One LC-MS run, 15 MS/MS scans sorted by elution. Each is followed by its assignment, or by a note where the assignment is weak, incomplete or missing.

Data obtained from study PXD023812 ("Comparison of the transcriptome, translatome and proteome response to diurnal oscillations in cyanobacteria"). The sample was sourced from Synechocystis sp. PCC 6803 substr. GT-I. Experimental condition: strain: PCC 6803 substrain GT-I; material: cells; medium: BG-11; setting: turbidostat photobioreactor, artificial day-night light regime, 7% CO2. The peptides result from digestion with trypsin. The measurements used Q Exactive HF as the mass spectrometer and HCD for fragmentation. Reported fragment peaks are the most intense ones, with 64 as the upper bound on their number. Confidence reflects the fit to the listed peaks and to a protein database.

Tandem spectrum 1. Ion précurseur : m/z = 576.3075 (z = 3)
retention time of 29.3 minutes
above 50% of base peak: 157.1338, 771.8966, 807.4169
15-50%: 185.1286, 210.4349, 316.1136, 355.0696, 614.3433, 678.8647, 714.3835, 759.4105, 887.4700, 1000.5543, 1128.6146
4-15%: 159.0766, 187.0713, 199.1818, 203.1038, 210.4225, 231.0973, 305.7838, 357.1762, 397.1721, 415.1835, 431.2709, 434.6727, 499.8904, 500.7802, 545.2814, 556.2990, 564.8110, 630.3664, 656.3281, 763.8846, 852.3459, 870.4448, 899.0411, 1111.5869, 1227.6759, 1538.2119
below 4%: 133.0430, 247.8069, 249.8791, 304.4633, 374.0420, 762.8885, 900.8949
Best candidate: LAN(+0.98)AEVQLQEAQQRK (good)
Peak labels: 771.90 y13 2+ | 157.13 a2 | 807.42 y14 2+ | 1000.55 y8 | 185.13 b2 | 316.11 N(+0.98)AE internal | 887.47 y7 | 1128.61 y9 | 714.38 y12 2+ | 678.86 y11 2+ | 759.41 y6 | 614.34 y10 2+ | 187.07 AN(+0.98) internal | 415.18 N(+0.98)AEV internal | 556.30 y9-NH3 2+ | 630.37 y5 | 159.08 AN(+0.98)-CO internal | 1227.68 y10 | 357.18 EVQ internal | 564.81 y9 2+ | 870.44 y7-NH3 | 431.27 y3 | 500.78 y8 2+ | 1111.59 y9-NH3 | 762.89 y13-H2O 2+

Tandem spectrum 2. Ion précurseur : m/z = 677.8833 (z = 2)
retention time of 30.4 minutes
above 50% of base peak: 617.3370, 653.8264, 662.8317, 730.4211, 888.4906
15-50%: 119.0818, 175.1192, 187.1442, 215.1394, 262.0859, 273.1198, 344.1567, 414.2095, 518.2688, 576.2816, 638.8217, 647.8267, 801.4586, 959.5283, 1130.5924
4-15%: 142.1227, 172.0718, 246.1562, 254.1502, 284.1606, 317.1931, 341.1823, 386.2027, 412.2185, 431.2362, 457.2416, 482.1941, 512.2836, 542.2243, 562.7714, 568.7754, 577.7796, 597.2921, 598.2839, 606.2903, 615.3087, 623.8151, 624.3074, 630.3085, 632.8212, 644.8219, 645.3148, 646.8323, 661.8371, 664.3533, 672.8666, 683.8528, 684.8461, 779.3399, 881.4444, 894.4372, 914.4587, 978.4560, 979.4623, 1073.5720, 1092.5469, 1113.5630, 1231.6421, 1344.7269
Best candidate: NPDLLAKSPSRR via the M+1 peak (speculative)
Peak labels: 730.42 y6 | 801.46 y7 | 175.12 y1 | 512.28 b10 2+

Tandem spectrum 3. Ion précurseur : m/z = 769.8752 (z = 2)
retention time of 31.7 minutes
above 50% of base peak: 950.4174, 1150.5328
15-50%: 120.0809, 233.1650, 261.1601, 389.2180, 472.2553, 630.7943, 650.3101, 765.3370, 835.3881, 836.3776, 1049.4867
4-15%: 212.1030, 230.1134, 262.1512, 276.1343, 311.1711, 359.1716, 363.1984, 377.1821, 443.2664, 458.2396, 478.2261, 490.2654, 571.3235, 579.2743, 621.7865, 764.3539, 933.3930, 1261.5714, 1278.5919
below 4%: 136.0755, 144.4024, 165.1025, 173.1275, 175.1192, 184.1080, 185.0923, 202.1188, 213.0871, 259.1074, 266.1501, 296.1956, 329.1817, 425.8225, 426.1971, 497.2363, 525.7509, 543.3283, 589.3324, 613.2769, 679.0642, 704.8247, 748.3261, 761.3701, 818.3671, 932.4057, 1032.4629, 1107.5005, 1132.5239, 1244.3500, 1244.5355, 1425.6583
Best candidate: IFQTVNAN(+0.98)ATDTSR (fair); or IFQTVN(+0.98)ANATDTSR (speculative)
The doubt is over which residue is modified.
Peak labels for the leading candidate: 950.42 y9 | 1150.53 y11 | 1049.49 y10 | 233.17 a2 | 650.31 y6 | 765.34 y7 | 630.79 y12-H2O 2+ | 261.16 b2 | 836.38 y8 | 120.08 imm(F) | 389.22 b3 | 472.26 b4-H2O | 212.10 QT-H2O internal | 1278.59 y12 | 363.20 y3 | 276.13 FQ internal | 579.27 y5 | 359.17 FQT-H2O internal | 1261.57 y12-NH3 | 490.27 b4 | 933.39 y9-NH3 | 230.11 QT internal | 571.32 b5-H2O | 478.23 y4 | 311.17 QTV-H2O internal | 262.15 y2 | 377.18 FQT internal | 175.12 y1 | 202.12 QT-CO internal | 932.41 y9-H2O | 761.37 prec-NH3 2+ | 1132.52 y11-H2O | 589.33 b5 | 1032.46 y10-NH3 | 818.37 y8-H2O | 1425.66 y13 | 704.82 y13-NH3 2+ | 329.18 QTV internal

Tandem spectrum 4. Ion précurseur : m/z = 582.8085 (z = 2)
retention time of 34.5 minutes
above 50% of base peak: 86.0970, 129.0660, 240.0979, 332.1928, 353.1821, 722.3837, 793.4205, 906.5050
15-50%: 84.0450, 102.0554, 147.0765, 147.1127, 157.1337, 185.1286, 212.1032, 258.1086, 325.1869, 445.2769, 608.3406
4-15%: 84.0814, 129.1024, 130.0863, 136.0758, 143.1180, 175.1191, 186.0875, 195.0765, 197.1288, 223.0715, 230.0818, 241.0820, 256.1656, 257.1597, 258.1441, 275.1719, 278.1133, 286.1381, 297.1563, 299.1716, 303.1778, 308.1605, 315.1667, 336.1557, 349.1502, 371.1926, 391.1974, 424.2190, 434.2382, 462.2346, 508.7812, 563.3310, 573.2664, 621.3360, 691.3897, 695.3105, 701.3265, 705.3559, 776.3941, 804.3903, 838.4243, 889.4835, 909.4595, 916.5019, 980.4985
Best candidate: EQLANYLGQK via the M+1 peak (firm)
Peak labels: 240.10 b2-H2O | 86.10 imm(L/I) | 793.42 y7 | 906.51 y8 | 332.19 y3 | 722.38 y6 | 353.18 b3-H2O | 258.11 b2 | 445.28 y4 | 157.13 LA-CO internal | 84.05 imm(E-H2O) | 608.34 y5 | 102.06 a1 | 185.13 LA internal | 147.11 y1 | 129.10 y1-H2O | 241.08 b2-NH3 | 705.36 y6-NH3 | 776.39 y7-NH3 | 701.33 b6-H2O | 299.17 LAN internal | 136.08 imm(Y) | 349.15 ANY internal | 424.22 b4-H2O | 130.09 y1-NH3 | 462.23 LANY internal | 258.14 y2-NH3 | 275.17 y2 | 186.09 AN internal | 391.20 NYL internal | 278.11 NY internal | 371.19 b3 | 315.17 y3-NH3 | 889.48 y8-NH3 | 257.16 y2-H2O | 84.08 imm(K-NH3)

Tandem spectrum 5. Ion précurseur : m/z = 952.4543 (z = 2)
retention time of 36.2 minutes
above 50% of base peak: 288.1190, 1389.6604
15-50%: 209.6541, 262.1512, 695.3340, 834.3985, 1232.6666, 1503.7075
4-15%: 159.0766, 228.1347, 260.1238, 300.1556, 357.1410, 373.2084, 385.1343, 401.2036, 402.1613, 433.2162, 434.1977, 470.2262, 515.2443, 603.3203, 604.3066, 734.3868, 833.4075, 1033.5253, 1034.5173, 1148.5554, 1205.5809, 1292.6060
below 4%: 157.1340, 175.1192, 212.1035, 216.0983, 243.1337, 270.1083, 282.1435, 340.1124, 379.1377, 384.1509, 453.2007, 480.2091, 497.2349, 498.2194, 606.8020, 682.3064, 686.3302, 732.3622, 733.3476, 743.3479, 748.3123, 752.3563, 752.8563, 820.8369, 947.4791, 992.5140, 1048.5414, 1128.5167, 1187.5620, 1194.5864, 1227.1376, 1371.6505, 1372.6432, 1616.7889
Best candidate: TGEINPSGNSITEGIGN(+0.98)SR (good)
Peak labels: 1389.66 y14 | 288.12 b3 | 1503.71 y15 | 262.15 y2 | 834.40 y8 | 695.33 y14 2+ | 1205.58 y12 | 515.24 b5 | 401.20 b4 | 434.20 y4 | 604.31 y6 | 159.08 b2 | 1292.61 y13 | 1034.52 y10 | 373.21 a4 | 1148.56 y11 | 260.12 a3 | 228.13 IN internal | 300.16 GEI internal | 1372.64 y14-NH3 | 752.86 y15 2+ 13C | 1371.65 y14-H2O | 498.22 b5-NH3 | 733.35 y7 | 752.36 y15 2+ | 743.35 y15-H2O 2+ | 243.13 EI internal | 497.23 b5-H2O | 270.11 b3-H2O | 686.33 y14-H2O 2+ | 947.48 y9 | 1616.79 y16 | 212.10 NP internal | 682.31 b7-NH3 | 1187.56 y12-H2O | 282.14 GEI-H2O internal | 175.12 y1

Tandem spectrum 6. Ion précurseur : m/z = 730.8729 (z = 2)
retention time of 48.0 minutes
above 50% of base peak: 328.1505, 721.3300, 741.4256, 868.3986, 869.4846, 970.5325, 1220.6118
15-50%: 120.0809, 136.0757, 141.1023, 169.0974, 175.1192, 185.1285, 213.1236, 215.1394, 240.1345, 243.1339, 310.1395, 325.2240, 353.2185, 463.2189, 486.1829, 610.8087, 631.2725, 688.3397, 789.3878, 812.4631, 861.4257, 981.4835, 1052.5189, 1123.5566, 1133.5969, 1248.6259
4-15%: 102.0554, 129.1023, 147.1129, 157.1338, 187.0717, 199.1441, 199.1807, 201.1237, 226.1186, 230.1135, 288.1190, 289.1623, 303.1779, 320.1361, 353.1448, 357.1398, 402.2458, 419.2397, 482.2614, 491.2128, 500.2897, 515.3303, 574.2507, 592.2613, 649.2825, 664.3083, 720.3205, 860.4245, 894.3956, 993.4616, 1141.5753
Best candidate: (+26.02)-VSDYTGAPEILGGR (good)
Peak labels: 741.43 y7 | 869.48 y9 | 328.15 b3 | 970.53 y10 | 185.13 a2 | 463.22 a4 | 213.12 b2 | 169.10 AP internal | 136.08 imm(Y) | 1248.63 y12 | 175.12 y1 | 215.14 EI-CO internal | 243.13 EI internal | 310.14 b3-H2O | 1133.60 y11 | 631.27 b6-H2O | 812.46 y8 | 141.10 AP-CO internal | 491.21 b4 | 574.25 b5-H2O | 289.16 y3 | 592.26 b5 | 649.28 b6 | 402.25 y4 | 720.32 b7 | 230.11 TGA internal | 515.33 y5 | 226.12 GAP internal | 102.06 imm(E)

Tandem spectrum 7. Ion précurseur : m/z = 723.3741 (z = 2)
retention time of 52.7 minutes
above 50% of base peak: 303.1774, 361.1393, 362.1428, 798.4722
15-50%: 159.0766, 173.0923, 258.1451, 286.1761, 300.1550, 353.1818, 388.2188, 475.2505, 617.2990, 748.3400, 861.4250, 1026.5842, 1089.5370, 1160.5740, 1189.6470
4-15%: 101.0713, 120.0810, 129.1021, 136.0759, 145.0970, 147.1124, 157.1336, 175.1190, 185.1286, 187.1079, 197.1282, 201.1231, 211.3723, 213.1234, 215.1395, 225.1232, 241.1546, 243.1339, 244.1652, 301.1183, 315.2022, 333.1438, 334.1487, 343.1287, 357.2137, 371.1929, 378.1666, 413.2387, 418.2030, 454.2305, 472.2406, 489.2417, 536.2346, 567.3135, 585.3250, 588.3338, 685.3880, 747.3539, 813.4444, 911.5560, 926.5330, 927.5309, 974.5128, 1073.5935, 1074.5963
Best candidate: TAIADLLMQAN(+0.98)QR (firm)
Peak labels: 303.18 y2 | 173.09 b2 | 748.34 y6 | 861.43 y7 | 1160.57 y10 | 1089.54 y9 | 286.18 b3 | 300.16 IAD internal | 617.30 y5 | 145.10 a2 | 974.51 y8 | 472.24 b5 | 454.23 b5-H2O | 175.12 y1 | 489.24 y4 | 585.33 b6 | 101.07 imm(Q) | 567.31 b6-H2O | 418.20 y3 | 371.19 AIAD internal | 357.21 b4 | 413.24 IADL internal

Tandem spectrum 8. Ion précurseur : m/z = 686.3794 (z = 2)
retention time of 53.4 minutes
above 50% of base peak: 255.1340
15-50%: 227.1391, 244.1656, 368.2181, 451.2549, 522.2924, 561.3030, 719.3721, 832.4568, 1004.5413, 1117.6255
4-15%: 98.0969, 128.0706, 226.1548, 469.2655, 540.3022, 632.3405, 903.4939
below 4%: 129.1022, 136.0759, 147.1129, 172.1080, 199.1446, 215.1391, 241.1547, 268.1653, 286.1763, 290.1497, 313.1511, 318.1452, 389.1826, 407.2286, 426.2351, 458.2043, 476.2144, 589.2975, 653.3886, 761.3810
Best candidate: (+26.02)-VEITAISAPGYPK (good)
Peak labels: 255.13 b2 | 227.14 a2 | 561.30 y5 | 244.17 y2 | 1004.54 y10 | 451.25 b4-H2O | 522.29 b5-H2O | 719.37 y7 | 1117.63 y11 | 832.46 y8 | 368.22 b3 | 903.49 y9 | 469.27 b4 | 632.34 y6 | 540.30 b5 | 226.15 y2-H2O | 98.10 a1 | 215.14 IT internal | 318.15 PGY internal | 147.11 y1 | 136.08 imm(Y) | 286.18 ITA internal | 653.39 b6 | 129.10 y1-H2O | 313.15 SAPG internal | 407.23 y3 | 268.17 ITA-H2O internal | 389.18 APGY internal

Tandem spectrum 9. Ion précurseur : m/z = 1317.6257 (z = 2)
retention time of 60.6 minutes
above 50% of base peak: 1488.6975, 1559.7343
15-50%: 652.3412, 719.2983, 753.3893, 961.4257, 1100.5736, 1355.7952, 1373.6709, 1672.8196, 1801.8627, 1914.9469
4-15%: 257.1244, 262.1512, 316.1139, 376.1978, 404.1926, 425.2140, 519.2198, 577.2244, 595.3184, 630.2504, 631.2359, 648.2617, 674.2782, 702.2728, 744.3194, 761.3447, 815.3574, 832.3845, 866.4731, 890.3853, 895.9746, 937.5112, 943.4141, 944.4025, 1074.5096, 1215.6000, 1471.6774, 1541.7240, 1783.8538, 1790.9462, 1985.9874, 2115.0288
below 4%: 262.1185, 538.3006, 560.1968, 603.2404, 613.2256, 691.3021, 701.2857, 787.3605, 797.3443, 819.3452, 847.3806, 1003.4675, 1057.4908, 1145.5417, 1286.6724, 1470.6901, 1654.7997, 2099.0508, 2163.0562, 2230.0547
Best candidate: AANFDEALEIAN(+0.98)GTDYALTGGLYSR via the M+1 peak (good)
Peak labels: 1559.73 y15 | 1488.70 y14 | 1373.67 y13 | 1672.82 y16 | 1801.86 y17 | 753.39 y7 | 1100.57 y10 | 961.43 b9 | 652.34 y6 | 1914.95 y18 | 719.30 b7 | 832.38 b8 | 866.47 y8 | 702.27 b7-NH3 | 1985.99 y19 | 937.51 y9 | 944.40 b9-NH3 | 648.26 b6 | 815.36 b8-NH3 | 631.24 b6-NH3 | 257.12 b3 | 425.21 y3 | 1783.85 y17-H2O | 1074.51 b10 | 1215.60 y11 | 1541.72 y15-H2O | 262.15 y2 | 519.22 b5 | 1471.68 y14-NH3 | 595.32 y5 | 376.20 a4 | 404.19 b4 | 630.25 b6-H2O | 2115.03 y20 | 316.11 DEA internal | 943.41 b9-H2O | 262.12 NF internal | 701.29 b7-H2O | 2230.05 y21 | 1145.54 b11 | 691.30 a7 | 1057.49 b10-NH3 | 1654.80 y16-H2O | 538.30 y4 | 1470.69 y14-H2O

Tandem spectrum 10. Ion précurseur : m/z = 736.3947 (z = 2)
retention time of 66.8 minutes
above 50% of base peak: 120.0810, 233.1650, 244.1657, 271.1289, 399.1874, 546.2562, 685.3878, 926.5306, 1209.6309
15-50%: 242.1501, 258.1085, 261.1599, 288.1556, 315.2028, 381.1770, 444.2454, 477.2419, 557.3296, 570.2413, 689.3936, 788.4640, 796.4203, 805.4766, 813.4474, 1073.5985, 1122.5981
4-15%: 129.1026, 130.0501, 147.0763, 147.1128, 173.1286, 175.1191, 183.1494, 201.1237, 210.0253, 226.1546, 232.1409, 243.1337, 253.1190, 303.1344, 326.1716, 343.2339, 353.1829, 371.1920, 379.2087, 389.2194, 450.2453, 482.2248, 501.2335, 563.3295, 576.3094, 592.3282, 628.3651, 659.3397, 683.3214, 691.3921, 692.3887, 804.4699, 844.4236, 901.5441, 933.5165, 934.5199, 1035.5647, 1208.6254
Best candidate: (+27.99)-ELQFLQGAIEAPK (good)
Peak labels: 271.13 b2 | 399.19 b3 | 120.08 imm(F) | 685.39 y7 | 244.17 y2 | 926.53 y9 | 546.26 b4 | 233.17 FL-CO internal | 813.45 y8 | 1073.60 y10 | 315.20 y3 | 381.18 b3-H2O | 261.16 FL internal | 444.25 y4 | 796.42 y8-NH3 | 242.15 LQ internal | 557.33 y5 | 844.42 b7 | 659.34 b5 | 147.11 y1 | 243.13 a2 | 226.15 y2-H2O | 628.37 y6 | 389.22 LQF internal | 592.33 y11-H2O 2+ | 253.12 b2-H2O | 130.05 a1 | 371.19 a3 | 129.10 y1-H2O

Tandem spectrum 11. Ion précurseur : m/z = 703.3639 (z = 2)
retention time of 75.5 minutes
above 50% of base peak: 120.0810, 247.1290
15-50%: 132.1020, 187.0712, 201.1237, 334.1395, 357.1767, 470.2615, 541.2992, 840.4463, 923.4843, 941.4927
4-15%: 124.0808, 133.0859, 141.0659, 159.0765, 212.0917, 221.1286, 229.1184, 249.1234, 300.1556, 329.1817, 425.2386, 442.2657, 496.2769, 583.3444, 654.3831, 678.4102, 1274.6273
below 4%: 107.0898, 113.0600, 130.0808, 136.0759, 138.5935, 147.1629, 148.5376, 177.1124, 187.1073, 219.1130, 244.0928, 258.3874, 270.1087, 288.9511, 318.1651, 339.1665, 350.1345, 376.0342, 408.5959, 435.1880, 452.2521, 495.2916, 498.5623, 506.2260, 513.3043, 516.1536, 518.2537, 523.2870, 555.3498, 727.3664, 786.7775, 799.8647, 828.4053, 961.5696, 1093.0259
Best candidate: IN(+0.98)AGLLAGETFADL (good)
Peak labels: 120.08 imm(F) | 247.13 y2 | 132.10 y1 | 923.48 b10-H2O | 201.12 a2 | 187.07 N(+0.98)A internal | 941.49 b10 | 470.26 b5 | 840.45 b9 | 334.14 FAD internal | 357.18 b4 | 249.12 TF internal | 442.27 a5 | 212.09 b2-NH3 | 300.16 b3 | 229.12 b2 | 583.34 b6 | 221.13 TF-CO internal | 159.08 N(+0.98)A-CO internal | 1274.63 b13 | 329.18 a4 | 654.38 b7 | 244.09 N(+0.98)AG internal | 339.17 b4-H2O | 219.11 FA internal | 452.25 b5-H2O | 555.35 a6 | 318.17 y3 | 435.19 GETF internal

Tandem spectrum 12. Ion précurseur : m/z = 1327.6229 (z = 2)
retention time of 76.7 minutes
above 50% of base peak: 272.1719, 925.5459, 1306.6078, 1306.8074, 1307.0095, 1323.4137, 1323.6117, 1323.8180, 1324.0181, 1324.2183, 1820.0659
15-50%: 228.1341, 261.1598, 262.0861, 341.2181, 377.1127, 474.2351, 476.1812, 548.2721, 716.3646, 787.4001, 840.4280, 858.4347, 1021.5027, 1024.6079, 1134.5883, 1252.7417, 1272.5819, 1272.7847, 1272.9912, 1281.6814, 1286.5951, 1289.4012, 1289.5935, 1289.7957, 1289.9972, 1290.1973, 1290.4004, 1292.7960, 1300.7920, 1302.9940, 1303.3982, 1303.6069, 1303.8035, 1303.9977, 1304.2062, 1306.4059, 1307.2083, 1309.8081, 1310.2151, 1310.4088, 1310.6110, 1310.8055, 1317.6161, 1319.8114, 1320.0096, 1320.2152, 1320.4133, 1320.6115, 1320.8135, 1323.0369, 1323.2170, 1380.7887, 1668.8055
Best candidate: FLATDPAAAYITGQTFNVDGGM(+15.99)VMF via the M+1 peak (tentative); or FLATDPAAAYITGQTFNVDGGMVM(+15.99)F via the M+1 peak (speculative)
The doubt is over which residue is modified.
Peak labels for the leading candidate: 858.43 b9 | 1021.50 b10 | 787.40 b8 | 1134.59 b11 | 261.16 b2 | 548.27 b5 | 716.36 b7 | 840.43 b9-H2O | 1668.81 b16

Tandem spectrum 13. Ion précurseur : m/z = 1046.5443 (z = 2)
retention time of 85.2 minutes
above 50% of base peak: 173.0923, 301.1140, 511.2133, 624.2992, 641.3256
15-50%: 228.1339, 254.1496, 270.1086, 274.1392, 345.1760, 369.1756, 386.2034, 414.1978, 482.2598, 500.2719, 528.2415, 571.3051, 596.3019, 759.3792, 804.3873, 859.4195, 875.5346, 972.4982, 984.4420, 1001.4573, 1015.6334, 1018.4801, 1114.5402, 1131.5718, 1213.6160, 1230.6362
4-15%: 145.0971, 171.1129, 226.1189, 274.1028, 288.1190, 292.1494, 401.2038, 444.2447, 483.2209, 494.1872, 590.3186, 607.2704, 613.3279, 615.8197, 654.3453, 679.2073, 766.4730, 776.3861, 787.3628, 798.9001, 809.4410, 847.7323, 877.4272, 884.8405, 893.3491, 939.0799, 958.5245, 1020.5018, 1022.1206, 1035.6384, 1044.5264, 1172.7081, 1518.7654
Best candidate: ADNLNIYDVLVADTIVATAT (good)
Peak labels: 641.33 b6 | 301.11 b3 | 624.30 b6-NH3 | 173.09 y2-H2O | 511.21 b5-NH3 | 414.20 b4 | 1131.57 b10 | 1001.46 b9-NH3 | 528.24 b5 | 1018.48 b9 | 1230.64 b11 | 386.20 a4 | 274.14 y3-H2O | 228.13 NL internal | 1213.62 b11-NH3 | 345.18 y4-H2O | 270.11 ADT-H2O internal | 1114.54 b10-NH3 | 804.39 b7 | 444.24 y5-H2O | 292.15 y3 | 171.11 VA internal | 787.36 b7-NH3 | 613.33 a6 | 288.12 ADT internal | 401.20 ADTI internal

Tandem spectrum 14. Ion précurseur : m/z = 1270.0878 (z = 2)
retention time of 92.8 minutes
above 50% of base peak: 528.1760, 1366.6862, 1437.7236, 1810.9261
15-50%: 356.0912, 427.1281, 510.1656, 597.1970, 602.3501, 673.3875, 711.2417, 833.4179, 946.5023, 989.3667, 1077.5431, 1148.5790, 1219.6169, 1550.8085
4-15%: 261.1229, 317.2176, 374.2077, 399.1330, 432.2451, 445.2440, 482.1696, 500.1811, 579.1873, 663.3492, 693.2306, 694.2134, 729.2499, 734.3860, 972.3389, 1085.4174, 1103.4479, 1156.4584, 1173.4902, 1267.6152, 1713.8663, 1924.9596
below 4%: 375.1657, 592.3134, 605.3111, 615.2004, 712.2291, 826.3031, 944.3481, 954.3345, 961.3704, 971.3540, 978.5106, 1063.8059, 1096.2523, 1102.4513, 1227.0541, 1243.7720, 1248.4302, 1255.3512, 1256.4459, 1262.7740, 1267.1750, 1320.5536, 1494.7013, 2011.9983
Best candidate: C(+39.99)PDATSNPYLAFAAMLC(+57.02)AGIDGIK (fair)
Peak labels: 528.18 b5 | 1437.72 y14 | 1810.93 y17 | 1366.69 y13 | 1219.62 y12 | 833.42 y8 | 1148.58 y11 | 427.13 b4 | 946.50 y9 | 1077.54 y10 | 1550.81 y15 | 510.17 b5-H2O | 356.09 b3 | 711.24 b7-H2O | 673.39 y7 | 602.35 y6 | 597.20 b6-H2O | 989.37 b9 | 399.13 a4 | 432.25 y4 | 1173.49 b11 | 972.34 b9-NH3 | 729.25 b7 | 500.18 a5 | 317.22 y3 | 374.21 PYL internal | 445.24 PYLA internal | 1924.96 y18 | 663.35 PYLAFA internal | 261.12 PY internal | 1156.46 b11-NH3 | 1713.87 y16 | 1085.42 b10-NH3 | 826.30 b8 | 971.35 b9-H2O | 592.31 PYLAF internal | 712.23 b7-NH3 | 1320.55 b12 | 961.37 a9 | 1102.45 b10 | 375.17 NPY internal | 2012.00 y19

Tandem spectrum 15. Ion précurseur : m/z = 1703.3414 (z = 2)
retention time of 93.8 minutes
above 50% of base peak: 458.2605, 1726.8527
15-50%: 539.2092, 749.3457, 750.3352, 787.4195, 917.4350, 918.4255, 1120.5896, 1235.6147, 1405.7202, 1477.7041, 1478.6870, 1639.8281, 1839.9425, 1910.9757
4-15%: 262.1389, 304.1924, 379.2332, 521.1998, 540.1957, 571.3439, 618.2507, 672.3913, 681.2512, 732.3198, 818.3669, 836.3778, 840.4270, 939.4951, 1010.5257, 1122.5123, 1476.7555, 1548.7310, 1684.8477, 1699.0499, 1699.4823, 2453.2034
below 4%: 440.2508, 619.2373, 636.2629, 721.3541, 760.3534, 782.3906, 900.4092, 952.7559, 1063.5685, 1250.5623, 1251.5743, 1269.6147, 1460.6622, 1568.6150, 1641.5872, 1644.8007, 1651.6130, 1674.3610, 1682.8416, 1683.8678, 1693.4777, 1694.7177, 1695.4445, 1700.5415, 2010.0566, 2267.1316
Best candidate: QPEN(+0.98)SPLSVWEQVAISYAGLN(+0.98)GYIDTIPVDK (good); or Q(+0.98)PENSPLSVWEQVAISYAGLN(+0.98)GYIDTIPVDK (speculative)
The doubt is over which residue is modified.
Peak labels for the leading candidate: 458.26 y4 | 1726.85 y16 | 539.21 b5-H2O | 1405.72 y13 | 749.35 b7-H2O | 1120.59 y10 | 1477.70 b13-H2O | 1235.61 y11 | 1478.69 b13-NH3 | 1910.98 y18 | 750.34 b7-NH3 | 787.42 y7 | 1639.83 y15 | 1839.94 y17 | 1476.76 y14 | 262.14 y2 | 540.20 b5-NH3 | 2453.20 y22 | 672.39 y6 | 1122.51 b10-NH3 | 1548.73 b14-H2O | 836.38 b8-H2O | 571.34 y5 | 2010.06 y19 | 2267.13 y21 | 1251.57 b11-H2O 13C | 440.25 y4-H2O | 1250.56 b11-H2O | 636.26 b6-H2O | 1063.57 y9